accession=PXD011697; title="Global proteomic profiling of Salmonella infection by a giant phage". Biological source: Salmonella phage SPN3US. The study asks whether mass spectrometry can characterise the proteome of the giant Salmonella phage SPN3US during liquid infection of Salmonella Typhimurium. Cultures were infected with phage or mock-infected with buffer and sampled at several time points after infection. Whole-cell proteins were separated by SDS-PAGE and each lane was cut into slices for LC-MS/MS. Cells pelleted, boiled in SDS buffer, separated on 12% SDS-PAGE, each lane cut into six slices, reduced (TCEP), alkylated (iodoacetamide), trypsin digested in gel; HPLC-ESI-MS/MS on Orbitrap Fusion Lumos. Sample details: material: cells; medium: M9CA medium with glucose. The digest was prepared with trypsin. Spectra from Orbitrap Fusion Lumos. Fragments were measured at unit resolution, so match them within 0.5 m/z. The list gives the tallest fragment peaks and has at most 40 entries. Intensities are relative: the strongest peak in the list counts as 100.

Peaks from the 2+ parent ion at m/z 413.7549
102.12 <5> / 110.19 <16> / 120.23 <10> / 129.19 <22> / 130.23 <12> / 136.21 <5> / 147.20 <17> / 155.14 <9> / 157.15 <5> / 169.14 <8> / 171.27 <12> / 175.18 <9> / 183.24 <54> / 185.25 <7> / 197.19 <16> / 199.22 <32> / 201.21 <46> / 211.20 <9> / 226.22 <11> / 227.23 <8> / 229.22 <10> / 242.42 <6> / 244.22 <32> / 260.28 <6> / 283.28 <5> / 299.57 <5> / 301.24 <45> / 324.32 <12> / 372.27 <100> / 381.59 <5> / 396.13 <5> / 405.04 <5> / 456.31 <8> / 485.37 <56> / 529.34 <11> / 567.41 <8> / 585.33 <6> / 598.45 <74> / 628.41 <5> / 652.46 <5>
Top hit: EVLIAGPK
Conf.: 99%
PTMs: none
Formula: C38H67N9O11
Error: -0.9 ppm
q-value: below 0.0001
Annotated peaks:
| m/z | ion |
|---|---|
| 102.12 | a1 |
| 129.19 | y1-H2O |
| 147.20 | y1 |
| 201.21 | a2 |
| 211.20 | b2-H2O |
| 226.22 | y2-H2O |
| 229.22 | b2 |
| 244.22 | y2 |
| 283.28 | y3-H2O |
| 301.24 | y3 |
| 324.32 | b3-H2O |
| 372.27 | y4 |
| 485.37 | y5 |
| 598.45 | y6 |
| 652.46 | a7 |